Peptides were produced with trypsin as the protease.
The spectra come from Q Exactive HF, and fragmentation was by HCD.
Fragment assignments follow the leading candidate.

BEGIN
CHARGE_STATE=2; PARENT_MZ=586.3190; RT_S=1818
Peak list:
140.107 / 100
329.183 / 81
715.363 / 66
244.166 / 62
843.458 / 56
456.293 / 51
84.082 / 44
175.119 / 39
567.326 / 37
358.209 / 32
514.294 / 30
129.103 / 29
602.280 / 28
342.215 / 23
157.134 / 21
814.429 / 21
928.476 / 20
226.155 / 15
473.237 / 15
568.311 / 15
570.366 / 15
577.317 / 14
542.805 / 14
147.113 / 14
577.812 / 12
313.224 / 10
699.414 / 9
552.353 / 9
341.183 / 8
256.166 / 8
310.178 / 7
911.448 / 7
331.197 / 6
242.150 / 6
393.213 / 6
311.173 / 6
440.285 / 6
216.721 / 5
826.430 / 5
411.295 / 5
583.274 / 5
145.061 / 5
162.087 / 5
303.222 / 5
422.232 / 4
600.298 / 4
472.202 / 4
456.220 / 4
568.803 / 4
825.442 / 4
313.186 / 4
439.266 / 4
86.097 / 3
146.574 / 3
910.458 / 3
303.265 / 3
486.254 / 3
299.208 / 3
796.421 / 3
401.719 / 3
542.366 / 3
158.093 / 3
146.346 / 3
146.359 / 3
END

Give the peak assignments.
84.08 -> immonium K-NH3, 86.10 -> immonium L/I, 129.10 -> y1-H2O+, 145.06 -> b2+, 147.11 -> y1+, 226.16 -> y2-H2O+, 242.15 -> internal GK[+56.0262], 244.17 -> y2+, 311.17 -> b3-H2O+, 313.22 -> internal K[+56.0262]K, 329.18 -> b3+, 341.18 -> y3-NH3+, 358.21 -> y3+, 422.23 -> y7++, 439.27 -> b4-H2O+, 472.20 -> internal LEDN, 473.24 -> y4+, 486.25 -> internal KLED, 514.29 -> y8++, 542.37 -> a5+, 542.81 -> y9++, 552.35 -> b5-H2O+, 570.37 -> b5+, 577.32 -> parent-H2O++, 577.81 -> parent-NH3++, 602.28 -> y5+, 715.36 -> y6+, 796.42 -> b7-H2O+, 814.43 -> b7+, 825.44 -> y7-H2O+, 826.43 -> y7-NH3+, 843.46 -> y7+, 910.46 -> b8-H2O+, 911.45 -> b8-NH3+, 928.48 -> b8+

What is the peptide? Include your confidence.
SGK[+56.0262]KLEDNPK
Posterior probability: 90%
Other candidates: -

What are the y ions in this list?
y1, y2, y3, y4, y5, y6, y7, y8 and y9.

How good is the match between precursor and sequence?
Using the theoretical m/z of 586.3195, one obtains an error of -0.9 ppm.